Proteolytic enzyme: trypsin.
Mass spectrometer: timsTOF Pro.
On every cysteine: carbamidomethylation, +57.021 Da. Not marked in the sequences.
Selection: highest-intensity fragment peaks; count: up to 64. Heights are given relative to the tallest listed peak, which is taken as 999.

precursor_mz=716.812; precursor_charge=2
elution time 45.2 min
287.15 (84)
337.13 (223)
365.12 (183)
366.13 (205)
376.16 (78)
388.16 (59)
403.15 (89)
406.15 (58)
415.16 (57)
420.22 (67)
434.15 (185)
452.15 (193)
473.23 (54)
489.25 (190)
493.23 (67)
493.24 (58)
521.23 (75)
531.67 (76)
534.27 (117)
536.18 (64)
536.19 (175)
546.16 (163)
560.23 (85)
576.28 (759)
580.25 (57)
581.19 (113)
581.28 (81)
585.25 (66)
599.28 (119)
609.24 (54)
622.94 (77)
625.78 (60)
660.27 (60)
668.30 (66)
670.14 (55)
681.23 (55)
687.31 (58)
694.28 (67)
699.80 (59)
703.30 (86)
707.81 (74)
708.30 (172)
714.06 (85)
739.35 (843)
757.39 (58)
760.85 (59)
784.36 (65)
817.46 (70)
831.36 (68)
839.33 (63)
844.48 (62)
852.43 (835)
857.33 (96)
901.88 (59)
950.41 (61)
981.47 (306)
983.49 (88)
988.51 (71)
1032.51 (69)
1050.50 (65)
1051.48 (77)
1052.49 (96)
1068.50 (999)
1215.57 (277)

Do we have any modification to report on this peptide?
None.

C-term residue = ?
Arginine, R.

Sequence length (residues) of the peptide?
Length: 11 residues.

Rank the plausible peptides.
CGFSELYSWQR - 99%

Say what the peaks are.
m/z 337.13: a3
m/z 365.12: b3
m/z 434.15: b4-H2O
m/z 452.15: b4
m/z 489.25: y3
m/z 493.23: int. SELY
m/z 576.28: y4
m/z 581.19: b5
m/z 599.28: y9-H2O²⁺
m/z 694.28: b6
m/z 707.81: prec-H2O²⁺
m/z 708.30: prec-NH3²⁺
m/z 739.35: y5
m/z 839.33: b7-H2O
m/z 852.43: y6
m/z 981.47: y7
m/z 1050.50: y8-H2O
m/z 1051.48: y8-NH3
m/z 1052.49: y8-NH3 isotope
m/z 1068.50: y8
m/z 1215.57: y9